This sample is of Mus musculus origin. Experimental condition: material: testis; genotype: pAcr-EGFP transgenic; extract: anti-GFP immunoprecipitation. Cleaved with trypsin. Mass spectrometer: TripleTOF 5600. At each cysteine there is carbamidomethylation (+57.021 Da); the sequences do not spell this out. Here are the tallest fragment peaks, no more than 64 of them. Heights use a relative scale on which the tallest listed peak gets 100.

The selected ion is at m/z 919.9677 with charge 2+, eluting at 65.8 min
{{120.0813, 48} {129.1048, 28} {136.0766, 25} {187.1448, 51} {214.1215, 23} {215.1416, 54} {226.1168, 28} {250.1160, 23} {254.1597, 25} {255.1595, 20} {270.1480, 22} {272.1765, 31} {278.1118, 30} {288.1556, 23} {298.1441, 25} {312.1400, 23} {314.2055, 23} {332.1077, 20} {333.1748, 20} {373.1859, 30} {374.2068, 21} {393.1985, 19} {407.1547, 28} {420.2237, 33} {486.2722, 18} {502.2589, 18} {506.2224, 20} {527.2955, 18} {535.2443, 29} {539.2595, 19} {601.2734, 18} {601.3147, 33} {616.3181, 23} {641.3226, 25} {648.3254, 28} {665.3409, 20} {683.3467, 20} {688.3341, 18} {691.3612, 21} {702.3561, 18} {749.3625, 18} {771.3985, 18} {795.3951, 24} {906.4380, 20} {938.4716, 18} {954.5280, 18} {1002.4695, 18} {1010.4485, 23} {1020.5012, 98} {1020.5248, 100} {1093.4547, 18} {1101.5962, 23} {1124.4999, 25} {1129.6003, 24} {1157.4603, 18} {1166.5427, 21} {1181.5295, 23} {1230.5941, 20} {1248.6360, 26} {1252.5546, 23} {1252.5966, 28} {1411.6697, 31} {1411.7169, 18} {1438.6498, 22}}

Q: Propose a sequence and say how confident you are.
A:
  TLVNYEVPQFLDCLK (0.99)

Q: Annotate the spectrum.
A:
y3: 420.22
y4: 535.24
y5: 648.33
y6: 795.40
y8: 1020.52
y10: 1248.64
y11: 1411.67
b2: 215.14
b3: 314.21
y7-NH3: 906.44
y8-NH3^2+: 502.26
y9-H2O: 1101.60
y10-H2O: 1230.59
b6-H2O: 702.36
a2: 187.14
internal PQF: 373.19
internal NYE: 407.15
internal VNYE: 506.22
Imm-F: 120.08
Imm-Y: 136.08